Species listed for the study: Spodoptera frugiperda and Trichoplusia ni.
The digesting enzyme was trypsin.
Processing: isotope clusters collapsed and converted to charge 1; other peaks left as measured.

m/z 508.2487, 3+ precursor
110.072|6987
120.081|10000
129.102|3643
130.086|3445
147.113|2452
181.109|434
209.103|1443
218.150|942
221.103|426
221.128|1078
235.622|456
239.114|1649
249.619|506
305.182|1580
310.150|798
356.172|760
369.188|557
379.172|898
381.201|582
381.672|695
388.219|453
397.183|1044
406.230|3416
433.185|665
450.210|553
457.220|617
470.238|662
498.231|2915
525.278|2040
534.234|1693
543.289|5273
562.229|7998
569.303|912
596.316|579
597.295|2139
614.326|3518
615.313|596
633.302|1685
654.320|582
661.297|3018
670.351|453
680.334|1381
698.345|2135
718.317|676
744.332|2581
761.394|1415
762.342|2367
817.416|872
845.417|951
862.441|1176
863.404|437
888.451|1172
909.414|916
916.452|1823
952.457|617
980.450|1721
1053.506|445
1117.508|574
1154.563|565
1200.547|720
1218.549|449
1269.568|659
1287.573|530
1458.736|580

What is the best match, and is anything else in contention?
M[Oxidation]REEVTFAHTSAK (very high)

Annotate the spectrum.
147.113  y1
218.150  y2
305.182  y3
406.230  y4
543.289  y5
614.326  y6
761.394  y7
381.201  y7^2+
862.441  y8
433.185  b3
562.229  b4
661.297  b5
762.342  b6
381.672  b6^2+
909.414  b7
980.450  b8
1117.508  b9
1218.549  b10
129.102  y1-H2O
130.086  y1-NH3
388.219  y4-H2O
525.278  y5-H2O
596.316  y6-H2O
597.295  y6-NH3
845.417  y8-NH3
369.188  b3-CH4SO
498.231  b4-CH4SO
698.345  b6-CH4SO
744.332  b6-H2O
916.452  b8-CH4SO
1053.506  b9-CH4SO
1154.563  b10-CH4SO
1200.547  b10-H2O
1287.573  b11-H2O
534.234  a4
633.302  a5
952.457  a8
181.109  internal AH-CO
209.103  internal AH
221.103  internal HT-H2O
239.114  internal HT
310.150  internal AHT
356.172  internal FAH
397.183  internal AHTS
457.220  internal TFAH
110.072  Imm-H
120.081  Imm-F